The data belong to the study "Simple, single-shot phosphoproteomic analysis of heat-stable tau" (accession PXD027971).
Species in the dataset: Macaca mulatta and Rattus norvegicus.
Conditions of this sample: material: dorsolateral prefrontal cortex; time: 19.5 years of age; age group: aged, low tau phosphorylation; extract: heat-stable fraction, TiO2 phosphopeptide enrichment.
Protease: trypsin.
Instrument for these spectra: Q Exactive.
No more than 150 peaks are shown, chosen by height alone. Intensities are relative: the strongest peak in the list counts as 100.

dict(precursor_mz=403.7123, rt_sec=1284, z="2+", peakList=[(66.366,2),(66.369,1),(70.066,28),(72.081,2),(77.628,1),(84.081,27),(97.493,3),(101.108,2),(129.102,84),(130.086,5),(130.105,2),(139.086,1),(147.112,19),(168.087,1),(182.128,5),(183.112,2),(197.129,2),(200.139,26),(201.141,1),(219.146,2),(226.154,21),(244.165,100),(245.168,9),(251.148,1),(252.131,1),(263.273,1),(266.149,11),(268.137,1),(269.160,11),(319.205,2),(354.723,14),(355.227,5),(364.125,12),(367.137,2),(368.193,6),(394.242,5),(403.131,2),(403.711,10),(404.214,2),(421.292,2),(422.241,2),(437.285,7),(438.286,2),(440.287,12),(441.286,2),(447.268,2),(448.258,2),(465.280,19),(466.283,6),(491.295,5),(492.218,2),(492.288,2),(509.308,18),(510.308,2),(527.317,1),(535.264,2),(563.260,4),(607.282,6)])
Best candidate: AKS[+79.9663]PVPK
Match confidence: 99%
Monoisotopic mass: 805.4099 Da
Precursor mass error: +0.2 ppm
Order taken from the database: P4-V5
Marked peaks: 70.066 [Imm-P]; 72.081 [Imm-V]; 84.081 [Imm-K-NH3]; 101.108 [Imm-K]; 129.102 [y1-H2O]; 130.086 [y1-NH3]; 130.105 [y1-H2O M+1]; 147.112 [y1]; 182.128 [b2-H2O]; 183.112 [b2-NH3]; 197.129 [int PV]; 200.139 [b2]; 201.141 [b2 M+1]; 226.154 [y2-H2O]; 244.165 [y2]; 245.168 [y2 M+1]; 269.160 [b3-H3PO4]; 319.205 [y6-H3PO4 2+]; 354.723 [p-H3PO4 2+]; 355.227 [p-H3PO4 2+ M+1]; 364.125 [int S[+79.9663]PV]; 367.137 [b3]; 368.193 [y6 2+]; 403.711 [p 2+]; 404.214 [p 2+ M+1]; 440.287 [y4]; 441.286 [y4 M+1]; 465.280 [b5-H3PO4]; 466.283 [b5-H3PO4 M+1]; 492.218 [int KS[+79.9663]PV]; 509.308 [y5-H3PO4]; 510.308 [y5-H3PO4 M+1]; 535.264 [a5]; 563.260 [b5]; 607.282 [y5]